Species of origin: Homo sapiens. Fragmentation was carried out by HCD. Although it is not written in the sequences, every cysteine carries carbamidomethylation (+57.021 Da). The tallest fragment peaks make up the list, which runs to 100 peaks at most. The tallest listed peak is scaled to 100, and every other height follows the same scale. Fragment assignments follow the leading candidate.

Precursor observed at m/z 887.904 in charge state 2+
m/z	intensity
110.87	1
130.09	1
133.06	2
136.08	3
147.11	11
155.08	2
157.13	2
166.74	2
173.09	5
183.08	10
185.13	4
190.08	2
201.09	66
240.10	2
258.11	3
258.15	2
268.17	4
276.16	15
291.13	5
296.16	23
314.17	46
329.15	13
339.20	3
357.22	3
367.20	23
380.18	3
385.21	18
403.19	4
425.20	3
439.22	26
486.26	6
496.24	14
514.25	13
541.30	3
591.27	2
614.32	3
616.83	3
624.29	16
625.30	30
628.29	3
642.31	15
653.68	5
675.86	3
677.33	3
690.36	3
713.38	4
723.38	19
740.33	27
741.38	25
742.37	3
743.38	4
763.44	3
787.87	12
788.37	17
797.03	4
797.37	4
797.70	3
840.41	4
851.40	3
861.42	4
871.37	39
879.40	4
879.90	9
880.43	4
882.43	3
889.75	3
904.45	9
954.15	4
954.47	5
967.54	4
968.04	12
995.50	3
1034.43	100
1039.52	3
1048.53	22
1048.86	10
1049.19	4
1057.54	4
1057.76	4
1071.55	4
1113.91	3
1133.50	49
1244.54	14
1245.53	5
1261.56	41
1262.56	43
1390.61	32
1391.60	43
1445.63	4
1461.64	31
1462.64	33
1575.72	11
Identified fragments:
mz,ion
147.11,y1
276.16,y2
439.22,y3
625.30,y4
740.33,y5
871.37,y6
1034.43,y7
1133.50,y8
1261.56,y9
1390.61,y10
1461.64,y11
787.87,y12++
201.09,b2
314.17,b3
385.21,b4
514.25,b5
642.31,b6
741.38,b7
904.45,b8
130.09,y1-NH3
258.15,y2-H2O
183.08,b2-H2O
296.16,b3-H2O
367.20,b4-H2O
496.24,b5-H2O
624.29,b6-H2O
723.38,b7-H2O
173.09,a2
357.22,a4
486.26,a5
879.40,prec-NH3++
157.13,AL-CO internal
185.13,AL internal
240.10,EQ-H2O internal
258.11,EQ internal
329.15,AEQ internal
136.08,Y immonium
788.37,y12++ isotope
1262.56,y9 isotope
1462.64,y11 isotope
Proposed sequence: EALAEQVYMDWYEK 99%
Theoretical neutral mass: 1773.7920 Da | Intensity explained: 76% | Protein match: U5 small nuclear ribonucleoprotein 200 kDa helicase (SNRNP200, O75643) | Neutral mass: 1773.793 Da